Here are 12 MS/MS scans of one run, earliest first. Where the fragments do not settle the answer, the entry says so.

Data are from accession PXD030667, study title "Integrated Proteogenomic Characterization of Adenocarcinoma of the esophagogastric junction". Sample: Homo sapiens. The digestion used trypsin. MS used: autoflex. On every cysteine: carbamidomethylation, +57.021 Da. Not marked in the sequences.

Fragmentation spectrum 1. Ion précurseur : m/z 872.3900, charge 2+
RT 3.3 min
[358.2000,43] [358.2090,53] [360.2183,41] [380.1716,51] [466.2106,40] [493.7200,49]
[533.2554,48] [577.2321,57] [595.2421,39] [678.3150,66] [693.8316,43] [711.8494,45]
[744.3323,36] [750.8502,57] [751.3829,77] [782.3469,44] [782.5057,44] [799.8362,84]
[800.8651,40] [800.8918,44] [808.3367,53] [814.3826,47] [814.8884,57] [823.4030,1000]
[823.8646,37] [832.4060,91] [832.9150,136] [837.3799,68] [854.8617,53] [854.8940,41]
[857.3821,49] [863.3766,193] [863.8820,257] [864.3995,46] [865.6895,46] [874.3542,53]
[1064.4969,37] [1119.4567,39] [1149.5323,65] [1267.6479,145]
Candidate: GSPHSEGGKRS[Phospho]PEPNK, 90%
PTMs: phosphorylation on S11
Precursor error: -4.7 ppm
Share of listed intensity explained: 56%
Source protein: Nuclear receptor corepressor 2 (NCOR2, Q9Y618)
Marked peaks: 358.2090 (y3), 577.2321 (b6-18), 595.2421 (b6), 751.3829 (y14-98^2), 823.4030 (precursor-98^2), 837.3799 (b9), 863.3766 (precursor-18^2), 863.8820 (precursor-17^2), 1149.5323 (y10), 1267.6479 (y12-98)

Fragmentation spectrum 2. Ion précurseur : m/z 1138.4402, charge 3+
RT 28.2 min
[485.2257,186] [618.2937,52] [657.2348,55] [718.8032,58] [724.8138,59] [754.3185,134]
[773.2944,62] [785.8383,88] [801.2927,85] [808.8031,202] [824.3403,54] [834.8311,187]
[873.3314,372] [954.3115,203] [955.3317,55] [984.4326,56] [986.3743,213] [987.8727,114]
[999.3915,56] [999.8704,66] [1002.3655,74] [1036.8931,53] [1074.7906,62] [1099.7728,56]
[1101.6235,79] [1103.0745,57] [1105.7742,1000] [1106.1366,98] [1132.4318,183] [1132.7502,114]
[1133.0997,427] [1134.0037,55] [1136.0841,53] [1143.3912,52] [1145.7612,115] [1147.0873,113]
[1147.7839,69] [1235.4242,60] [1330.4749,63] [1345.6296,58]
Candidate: RCPAPGDTQHS[Phospho]EEAEPEPSQEAESGS[Phospho]WER, 45%; RCPAPGDTQHS[Phospho]EEAEPEPSQEAES[Phospho]GSWER, 15%; RCPAPGDT[Phospho]QHSEEAEPEPSQEAESGS[Phospho]WER, 15%; RCPAPGDT[Phospho]QHSEEAEPEPSQEAES[Phospho]GSWER, 5%
Localization is not certain.
Source protein: Mucin-5AC (MUC5AC, P98088)
Marked peaks, assuming the first: 485.2257 (b4), 657.2348 (y4), 754.3185 (b7), 773.2944 (b13^2), 785.8383 (y14-98^2), 801.2927 (y6), 808.8031 (b14^2), 824.3403 (b15-98^2), 834.8311 (y14^2), 873.3314 (b15^2), 986.3743 (b17^2), 999.3915 (y17^2), 1105.7742 (precursor-98^3), 1132.4318 (precursor-18^3), 1132.7502 (precursor-17^3), 1330.4749 (y22^2)

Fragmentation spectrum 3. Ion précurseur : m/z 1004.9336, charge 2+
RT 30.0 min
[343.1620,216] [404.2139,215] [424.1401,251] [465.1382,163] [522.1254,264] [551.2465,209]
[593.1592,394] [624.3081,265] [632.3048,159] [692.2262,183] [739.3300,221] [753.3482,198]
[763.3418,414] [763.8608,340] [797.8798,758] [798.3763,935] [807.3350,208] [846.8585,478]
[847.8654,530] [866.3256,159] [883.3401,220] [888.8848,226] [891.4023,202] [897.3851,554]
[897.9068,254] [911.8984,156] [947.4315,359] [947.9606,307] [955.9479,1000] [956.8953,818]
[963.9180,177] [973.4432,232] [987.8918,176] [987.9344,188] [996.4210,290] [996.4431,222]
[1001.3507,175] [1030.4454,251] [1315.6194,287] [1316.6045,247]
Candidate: SQTPSPS[Phospho]TLNIDHM[Oxidation]EQK, 45%; SQTPSPST[Phospho]LNIDHM[Oxidation]EQK, 25%; SQTPS[Phospho]PSTLNIDHM[Oxidation]EQK, 20%
Localization is not certain.
Source protein: Ral GTPase-activating protein subunit alpha-1 (RALGAPA1, Q6GYQ0)
Marked peaks, assuming the first: 404.2139 (y3), 551.2465 (y4), 624.3081 (y5-64), 739.3300 (y6-64), 797.8798 (y14-98^2), 798.3763 (y14-98^2 isotope), 846.8585 (y14^2), 866.3256 (b8), 888.8848 (y15-17^2), 897.3851 (y15^2), 955.9479 (precursor-98^2), 996.4210 (precursor-17^2), 1030.4454 (y8)

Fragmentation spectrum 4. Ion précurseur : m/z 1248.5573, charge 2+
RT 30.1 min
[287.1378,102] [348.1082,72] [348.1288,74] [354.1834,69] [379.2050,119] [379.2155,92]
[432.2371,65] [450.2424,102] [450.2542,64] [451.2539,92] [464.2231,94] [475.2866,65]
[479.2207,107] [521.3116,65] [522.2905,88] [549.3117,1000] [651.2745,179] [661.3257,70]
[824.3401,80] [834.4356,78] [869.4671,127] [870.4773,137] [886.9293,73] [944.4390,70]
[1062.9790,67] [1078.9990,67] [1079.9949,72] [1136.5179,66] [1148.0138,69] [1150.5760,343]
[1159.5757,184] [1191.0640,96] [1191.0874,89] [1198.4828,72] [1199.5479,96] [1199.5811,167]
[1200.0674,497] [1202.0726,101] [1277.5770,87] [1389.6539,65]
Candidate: LQHAVPADDGTTRS[Phospho]PS[Phospho]IDSIQK, 50%; LQHAVPADDGTT[Phospho]RS[Phospho]PSIDSIQK, 10%; LQHAVPADDGT[Phospho]TRS[Phospho]PSIDSIQK, 10%; LQHAVPADDGTTRS[Phospho]PSIDS[Phospho]IQK, 5%
Localization is not certain.
Marked peaks, assuming the first: 379.2050 (b3), 432.2371 (b4-18), 450.2424 (b4), 475.2866 (y4), 549.3117 (b5), 824.3401 (y14-17^2), 869.4671 (y8-98), 870.4773 (y8-98 isotope), 1078.9990 (y20-98^2), 1199.5811 (precursor-98^2)

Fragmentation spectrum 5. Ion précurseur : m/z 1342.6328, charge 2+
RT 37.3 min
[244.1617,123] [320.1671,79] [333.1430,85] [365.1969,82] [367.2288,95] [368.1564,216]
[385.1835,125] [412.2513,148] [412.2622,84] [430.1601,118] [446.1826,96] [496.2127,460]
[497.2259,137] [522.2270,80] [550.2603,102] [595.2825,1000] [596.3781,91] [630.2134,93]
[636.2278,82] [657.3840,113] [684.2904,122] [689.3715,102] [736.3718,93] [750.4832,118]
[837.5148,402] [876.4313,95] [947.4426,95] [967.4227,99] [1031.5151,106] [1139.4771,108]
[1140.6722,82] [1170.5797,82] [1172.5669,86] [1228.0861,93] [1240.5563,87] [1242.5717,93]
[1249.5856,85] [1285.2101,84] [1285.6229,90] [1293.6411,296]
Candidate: TEHQVPSSVSS[Phospho]PDDAMVSPLKPAPK, 30%; TEHQVPS[Phospho]SVSSPDDAMVSPLKPAPK, 20%; TEHQVPSS[Phospho]VSSPDDAMVSPLKPAPK, 20%; TEHQVPSSVS[Phospho]SPDDAMVSPLKPAPK, 15%
Localization is not certain.
Source protein: Cordon-bleu protein-like 1 (COBLL1, Q53SF7)
Marked peaks, assuming the first: 244.1617 (y2), 368.1564 (b3), 412.2513 (y4), 496.2127 (b4), 595.2825 (b5), 750.4832 (y7), 837.5148 (y8), 947.4426 (b9-18), 967.4227 (b19-98^2), 1293.6411 (precursor-98^2)

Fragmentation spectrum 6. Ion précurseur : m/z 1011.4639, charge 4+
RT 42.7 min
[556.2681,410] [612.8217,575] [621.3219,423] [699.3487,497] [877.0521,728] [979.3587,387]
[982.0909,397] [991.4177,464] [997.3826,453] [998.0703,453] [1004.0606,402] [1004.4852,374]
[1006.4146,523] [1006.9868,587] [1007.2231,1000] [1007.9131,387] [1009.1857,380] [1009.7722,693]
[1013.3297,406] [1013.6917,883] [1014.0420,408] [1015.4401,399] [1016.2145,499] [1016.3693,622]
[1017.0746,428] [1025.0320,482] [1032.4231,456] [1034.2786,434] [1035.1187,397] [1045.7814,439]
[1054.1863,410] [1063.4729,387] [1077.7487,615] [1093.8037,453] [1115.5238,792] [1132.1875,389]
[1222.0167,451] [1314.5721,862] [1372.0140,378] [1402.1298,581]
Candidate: RPPSQS[Phospho]LTSSSLSSPDIFDSPSPEEDKEEHISLAHR, 10%; RPPSQSLTSSSLSS[Phospho]PDIFDSPSPEEDKEEHISLAHR, 10%; RPPSQSLTSSSLSSPDIFDS[Phospho]PSPEEDKEEHISLAHR, 5%; RPPSQSLTSSSLSSPDIFDSPS[Phospho]PEEDKEEHISLAHR, 5%
Localization is not certain.
Marked peaks, assuming the first: 699.3487 (b14-98^2), 1006.9868 (precursor-18^4), 1007.2231 (precursor-17^4)

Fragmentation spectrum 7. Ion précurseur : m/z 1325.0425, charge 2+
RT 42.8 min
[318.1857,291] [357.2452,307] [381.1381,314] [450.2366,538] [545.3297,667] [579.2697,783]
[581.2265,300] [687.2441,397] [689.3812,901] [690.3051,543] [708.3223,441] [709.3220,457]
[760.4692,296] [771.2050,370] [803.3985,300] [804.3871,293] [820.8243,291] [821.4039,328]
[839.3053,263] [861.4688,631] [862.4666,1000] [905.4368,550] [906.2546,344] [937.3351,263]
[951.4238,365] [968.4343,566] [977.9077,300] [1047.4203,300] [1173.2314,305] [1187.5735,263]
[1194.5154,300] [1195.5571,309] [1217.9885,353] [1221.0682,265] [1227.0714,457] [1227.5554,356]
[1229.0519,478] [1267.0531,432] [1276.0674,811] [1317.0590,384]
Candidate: SFSKEELM[Oxidation]S[Phospho]S[Phospho]DLEETAGSTSIPK, 90%
PTMs: oxidation on M8, phosphorylation on S9 and phosphorylation on S10
Precursor error: -5.6 ppm
Share of listed intensity explained: 44%
Source protein: Nucleolar protein 56 (NOP56, O00567)
Marked peaks: 357.2452 (y3), 450.2366 (b4), 545.3297 (y5), 579.2697 (b5), 689.3812 (y7), 690.3051 (b6-18), 708.3223 (b6), 803.3985 (b7-18), 804.3871 (b7-17), 821.4039 (b7), 861.4688 (y9), 951.4238 (b8-17), 968.4343 (b8), 1276.0674 (precursor-98^2)

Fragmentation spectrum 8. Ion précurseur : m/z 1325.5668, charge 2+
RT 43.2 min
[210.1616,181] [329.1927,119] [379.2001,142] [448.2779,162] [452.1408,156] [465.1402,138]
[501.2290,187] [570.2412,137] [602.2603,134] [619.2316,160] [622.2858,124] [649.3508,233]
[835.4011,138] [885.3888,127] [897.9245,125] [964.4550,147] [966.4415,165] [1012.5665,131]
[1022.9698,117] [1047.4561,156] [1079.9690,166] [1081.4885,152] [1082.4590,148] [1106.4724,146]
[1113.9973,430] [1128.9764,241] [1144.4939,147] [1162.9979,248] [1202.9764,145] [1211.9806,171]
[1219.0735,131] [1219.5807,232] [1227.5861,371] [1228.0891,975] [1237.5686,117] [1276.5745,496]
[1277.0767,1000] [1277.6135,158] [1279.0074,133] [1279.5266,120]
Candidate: KVPS[Phospho]EASFS[Phospho]DVHLEEGESNSLTK, 40%; KVPS[Phospho]EAS[Phospho]FSDVHLEEGESNSLTK, 25%; KVPSEAS[Phospho]FS[Phospho]DVHLEEGESNSLTK, 20%
Localization is not certain.
Source protein: Conserved oligomeric Golgi complex subunit 3 (COG3, Q96JB2)
Marked peaks, assuming the first: 210.1616 (b2-18), 448.2779 (y4), 465.1402 (int PS[Phospho]EA), 649.3508 (y6), 835.4011 (y8), 964.4550 (y9), 966.4415 (y18-98^2), 1079.9690 (y19^2), 1162.9979 (y21-98^2), 1202.9764 (y21-18^2), 1211.9806 (y21^2), 1276.5745 (precursor-98^2), 1277.0767 (precursor-98^2 isotope)

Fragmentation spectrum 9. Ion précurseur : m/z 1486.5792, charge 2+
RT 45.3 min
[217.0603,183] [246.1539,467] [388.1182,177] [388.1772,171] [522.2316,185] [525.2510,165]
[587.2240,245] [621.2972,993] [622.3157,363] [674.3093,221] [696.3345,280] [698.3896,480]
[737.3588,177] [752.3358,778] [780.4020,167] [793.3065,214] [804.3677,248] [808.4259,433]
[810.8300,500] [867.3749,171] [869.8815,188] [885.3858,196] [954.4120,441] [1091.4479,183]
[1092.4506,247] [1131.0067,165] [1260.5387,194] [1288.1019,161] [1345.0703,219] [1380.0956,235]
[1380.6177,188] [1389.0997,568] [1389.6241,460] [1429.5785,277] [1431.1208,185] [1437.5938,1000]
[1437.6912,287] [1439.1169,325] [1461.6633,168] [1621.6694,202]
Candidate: S[Phospho]VSPVQDLDDDTPPS[Phospho]PAHSDMPYDAR, 50%; SVS[Phospho]PVQDLDDDTPPS[Phospho]PAHSDMPYDAR, 15%; S[Phospho]VSPVQDLDDDT[Phospho]PPSPAHSDMPYDAR, 10%; S[Phospho]VSPVQDLDDDTPPSPAHS[Phospho]DMPYDAR, 5%
Localization is not certain.
Source protein: Forkhead box protein N3 (FOXN3, O00409)
Marked peaks, assuming the first: 246.1539 (y2), 621.2972 (y5), 752.3358 (y6), 793.3065 (b7), 808.4259 (b8-98), 810.8300 (y14^2), 867.3749 (y7), 869.8815 (y16-98^2), 954.4120 (y8), 1091.4479 (y9), 1092.4506 (y9 isotope), 1437.5938 (precursor-98^2)

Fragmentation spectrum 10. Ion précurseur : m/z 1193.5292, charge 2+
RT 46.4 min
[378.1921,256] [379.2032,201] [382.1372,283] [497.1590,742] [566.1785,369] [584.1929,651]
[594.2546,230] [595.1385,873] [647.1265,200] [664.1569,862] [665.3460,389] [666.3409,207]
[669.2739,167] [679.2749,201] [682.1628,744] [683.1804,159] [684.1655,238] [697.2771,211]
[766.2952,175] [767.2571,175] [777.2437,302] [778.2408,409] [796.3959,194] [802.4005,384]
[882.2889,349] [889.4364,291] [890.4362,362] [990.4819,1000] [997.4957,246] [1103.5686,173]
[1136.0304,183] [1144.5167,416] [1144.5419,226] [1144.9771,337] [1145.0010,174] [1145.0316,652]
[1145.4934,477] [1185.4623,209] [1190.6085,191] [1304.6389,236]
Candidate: [Gln->pyro-Glu]-QNS[Phospho]SDSISSLNSITSHSSIGSSK, 65%; [Gln->pyro-Glu]-QNSS[Phospho]DSISSLNSITSHSSIGSSK, 25%
Localization is not certain.
Source protein: Neuron navigator 1 (NAV1, Q8NEY1)
Marked peaks, assuming the first: 378.1921 (y4), 382.1372 (b4-98), 497.1590 (b5-98), 584.1929 (b6-98), 595.1385 (b5), 664.1569 (b6-18), 665.3460 (y7), 682.1628 (b6), 697.2771 (b7-98), 777.2437 (b7-18), 778.2408 (b7-17), 796.3959 (y16^2), 802.4005 (y8), 882.2889 (b8), 889.4364 (y9), 990.4819 (y10), 997.4957 (y20^2), 1103.5686 (y11), 1144.5419 (precursor-98^2), 1190.6085 (y12), 1304.6389 (y13)

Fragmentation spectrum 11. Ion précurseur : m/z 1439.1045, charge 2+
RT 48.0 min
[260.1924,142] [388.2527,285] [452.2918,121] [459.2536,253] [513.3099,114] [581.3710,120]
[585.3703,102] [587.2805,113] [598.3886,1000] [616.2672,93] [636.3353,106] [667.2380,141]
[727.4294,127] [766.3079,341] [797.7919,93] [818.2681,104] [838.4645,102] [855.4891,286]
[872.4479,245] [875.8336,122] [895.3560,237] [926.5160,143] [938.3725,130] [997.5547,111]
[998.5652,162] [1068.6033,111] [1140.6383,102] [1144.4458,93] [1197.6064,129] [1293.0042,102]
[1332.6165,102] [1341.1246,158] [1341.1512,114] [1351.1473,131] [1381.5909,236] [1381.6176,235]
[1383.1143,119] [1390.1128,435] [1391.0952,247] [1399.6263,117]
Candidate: DIRS[Phospho]DVEES[Phospho]DSSEEAAAAQEPLQLK, 50%; DIRS[Phospho]DVEESDS[Phospho]SEEAAAAQEPLQLK, 30%; DIRS[Phospho]DVEESDSS[Phospho]EEAAAAQEPLQLK, 20%
Localization is not certain.
Source protein: Ceramide synthase 4 (CERS4, Q9HA82)
Marked peaks, assuming the first: 260.1924 (y2), 388.2527 (y3), 581.3710 (y5-17), 598.3886 (y5), 667.2380 (b5), 727.4294 (y6), 766.3079 (b6), 838.4645 (y7-17), 855.4891 (y7), 895.3560 (b7), 926.5160 (y8), 997.5547 (y9), 1068.6033 (y10), 1332.6165 (y24-98^2), 1381.5909 (y24^2), 1390.1128 (precursor-98^2)

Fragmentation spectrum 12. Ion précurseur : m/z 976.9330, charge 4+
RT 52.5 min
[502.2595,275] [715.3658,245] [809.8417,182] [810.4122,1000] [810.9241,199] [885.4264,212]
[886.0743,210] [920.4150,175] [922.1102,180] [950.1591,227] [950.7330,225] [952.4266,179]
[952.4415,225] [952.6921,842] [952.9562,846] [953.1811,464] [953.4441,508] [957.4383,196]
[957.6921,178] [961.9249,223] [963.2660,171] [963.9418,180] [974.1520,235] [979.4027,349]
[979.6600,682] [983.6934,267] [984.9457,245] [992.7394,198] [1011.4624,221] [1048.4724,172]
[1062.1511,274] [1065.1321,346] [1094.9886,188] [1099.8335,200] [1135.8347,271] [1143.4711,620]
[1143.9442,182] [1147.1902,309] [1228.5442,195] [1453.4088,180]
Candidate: NIS[Phospho]AGSLGS[Phospho]LLGHHHGQGAESDPHVTEPLMGGVPETR, 15%; NIS[Phospho]AGS[Phospho]LGSLLGHHHGQGAESDPHVTEPLMGGVPETR, 15%; NISAGS[Phospho]LGS[Phospho]LLGHHHGQGAESDPHVTEPLMGGVPETR, 10%; NIS[Phospho]AGSLGSLLGHHHGQGAES[Phospho]DPHVTEPLMGGVPETR, 5%
Localization is not certain.
Marked peaks, assuming the first: 502.2595 (y4), 715.3658 (y7), 810.4122 (y15^2), 952.4415 (precursor-98^4), 952.6921 (precursor-98^4 isotope), 1143.4711 (b22^2), 1147.1902 (y33^3)